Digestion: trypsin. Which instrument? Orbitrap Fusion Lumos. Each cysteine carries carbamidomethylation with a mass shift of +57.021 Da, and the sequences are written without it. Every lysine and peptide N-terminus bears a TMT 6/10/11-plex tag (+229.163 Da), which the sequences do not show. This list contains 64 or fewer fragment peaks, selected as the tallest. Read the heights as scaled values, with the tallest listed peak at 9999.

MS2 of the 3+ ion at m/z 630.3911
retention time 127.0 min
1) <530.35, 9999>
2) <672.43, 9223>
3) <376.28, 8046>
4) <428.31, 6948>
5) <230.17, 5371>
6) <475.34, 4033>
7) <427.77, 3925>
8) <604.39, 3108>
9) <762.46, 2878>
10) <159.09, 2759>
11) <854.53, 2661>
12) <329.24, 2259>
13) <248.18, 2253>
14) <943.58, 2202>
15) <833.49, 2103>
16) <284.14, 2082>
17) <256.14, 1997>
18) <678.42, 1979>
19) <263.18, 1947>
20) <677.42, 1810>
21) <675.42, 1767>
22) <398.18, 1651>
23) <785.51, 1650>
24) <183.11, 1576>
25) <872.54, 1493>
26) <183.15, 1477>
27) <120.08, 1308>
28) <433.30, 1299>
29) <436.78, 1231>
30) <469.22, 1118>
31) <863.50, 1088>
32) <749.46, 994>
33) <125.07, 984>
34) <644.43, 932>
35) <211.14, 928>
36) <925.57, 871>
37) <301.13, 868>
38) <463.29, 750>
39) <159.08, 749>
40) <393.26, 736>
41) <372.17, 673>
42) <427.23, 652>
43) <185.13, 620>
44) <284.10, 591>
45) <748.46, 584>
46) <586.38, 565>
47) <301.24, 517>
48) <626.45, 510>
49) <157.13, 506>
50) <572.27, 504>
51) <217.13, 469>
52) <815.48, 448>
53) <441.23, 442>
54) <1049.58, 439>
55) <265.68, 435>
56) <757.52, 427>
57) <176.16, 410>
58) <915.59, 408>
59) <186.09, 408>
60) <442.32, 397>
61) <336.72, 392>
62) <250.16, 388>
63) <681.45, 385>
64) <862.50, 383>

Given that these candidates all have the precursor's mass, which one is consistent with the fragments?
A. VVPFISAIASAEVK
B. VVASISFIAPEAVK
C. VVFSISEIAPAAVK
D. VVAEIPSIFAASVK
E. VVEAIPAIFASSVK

VVPFISAIASAEVK, listed as A.

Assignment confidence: very high, 99%
Peak assignments: 120.08: imm(F) | 157.13: int(AI-CO) | 159.08: int(SA) | 185.13: int(AI) | 230.17: tag ion | 301.24: a1 | 329.24: b1 | 376.28: y1 | 428.31: b2 | 475.34: y2 | 586.38: y3-H2O | 604.39: y3 | 644.43: a4 | 672.43: b4 | 675.42: y4 | 757.52: a5 | 762.46: y5 | 785.51: b5 | 815.48: y6-H2O | 833.49: y6 | 854.53: b6-H2O | 872.54: b6 | 915.59: a7 | 925.57: b7-H2O | 943.58: b7